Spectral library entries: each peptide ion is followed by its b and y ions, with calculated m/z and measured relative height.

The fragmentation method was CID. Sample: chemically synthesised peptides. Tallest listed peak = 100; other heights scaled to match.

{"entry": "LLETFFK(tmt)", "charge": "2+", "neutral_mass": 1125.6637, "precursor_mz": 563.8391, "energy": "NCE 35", "moz": [227.175, 356.218, 376.276, 450.755, 457.266, 507.297, 523.344, 604.334, 670.413, 751.403, 771.460, 900.503], "abundance": [8, 8, 33, 13, 12, 7, 100, 43, 20, 13, 18, 11], "annotation": ["b2", "b3", "y1", "y5++", "b4", "y6++", "y2", "b5", "y3", "b6", "y4", "y5"]}

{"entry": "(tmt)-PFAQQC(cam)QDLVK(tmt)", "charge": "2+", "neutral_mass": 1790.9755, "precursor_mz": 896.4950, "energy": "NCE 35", "moz": [376.276, 474.291, 475.344, 545.328, 588.428, 673.387, 703.455, 733.387, 801.446, 831.514, 961.476, 991.544, 1089.535, 1119.603, 1204.562, 1247.661, 1317.646, 1318.699, 1416.714], "abundance": [65, 5, 25, 10, 95, 20, 20, 10, 20, 20, 10, 35, 10, 20, 100, 5, 25, 10, 55], "annotation": ["y1", "b2", "y2", "b3", "y3", "b4", "y4", "y10++", "b5", "y5", "b6", "y6", "b7", "y7", "b8", "y8", "b9", "y9", "b10"]}

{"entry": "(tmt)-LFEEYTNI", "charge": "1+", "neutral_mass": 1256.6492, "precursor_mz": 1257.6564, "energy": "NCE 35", "moz": [490.323, 619.365, 748.408, 911.471, 915.409, 1012.519, 1126.562], "abundance": [12, 44, 90, 100, 2, 74, 82], "annotation": ["b2", "b3", "b4", "b5", "y7", "b6", "b7"]}

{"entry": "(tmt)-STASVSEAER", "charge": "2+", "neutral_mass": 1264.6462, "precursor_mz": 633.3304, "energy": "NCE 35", "moz": [304.162, 317.202, 375.199, 389.190, 418.250, 424.709, 489.287, 504.241, 576.319, 591.273, 675.387, 690.342, 762.419, 777.374, 848.411, 891.462, 949.458, 962.499, 1091.542], "abundance": [3, 21, 75, 2, 20, 1, 32, 6, 43, 23, 58, 12, 37, 31, 33, 100, 44, 42, 89], "annotation": ["y2", "b1", "y3", "y7++", "b2", "y8++", "b3", "y4", "b4", "y5", "b5", "y6", "b6", "y7", "y8", "b7", "y9", "b8", "b9"]}

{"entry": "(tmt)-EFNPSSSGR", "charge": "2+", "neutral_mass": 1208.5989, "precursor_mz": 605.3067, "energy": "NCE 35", "moz": [175.119, 232.140, 247.122, 319.172, 359.213, 406.204, 493.237, 506.281, 590.289, 620.324, 704.332, 717.377, 804.409, 851.401, 891.441, 978.473, 1035.495], "abundance": [6, 2, 1, 5, 59, 9, 5, 34, 100, 97, 34, 5, 38, 80, 26, 15, 23], "annotation": ["y1", "y2", "y5++", "y3", "b1", "y4", "y5", "b2", "y6", "b3", "y7", "b4", "b5", "y8", "b6", "b7", "b8"]}

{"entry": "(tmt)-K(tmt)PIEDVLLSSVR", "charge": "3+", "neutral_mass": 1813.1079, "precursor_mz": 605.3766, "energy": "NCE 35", "moz": [175.119, 274.187, 294.218, 342.744, 361.219, 399.286, 448.251, 463.807, 521.321, 561.336, 570.855, 587.428, 614.351, 627.397, 674.420, 683.939, 684.481, 727.455, 773.488, 797.565, 820.505, 888.515, 1017.557, 1130.642, 1140.703, 1227.694], "abundance": [2, 1, 21, 2, 2, 8, 12, 23, 100, 15, 27, 19, 2, 34, 16, 2, 25, 12, 40, 1, 5, 11, 8, 1, 1, 19], "annotation": ["y1", "y2", "b1++", "b2++", "y3", "b3++", "y4", "b4++", "b5++", "y5", "b6++", "b1", "y11++", "b7++", "y6", "b8++", "b2", "b9++", "y7", "b3", "b11++", "y8", "y9", "y10", "b6", "y11"]}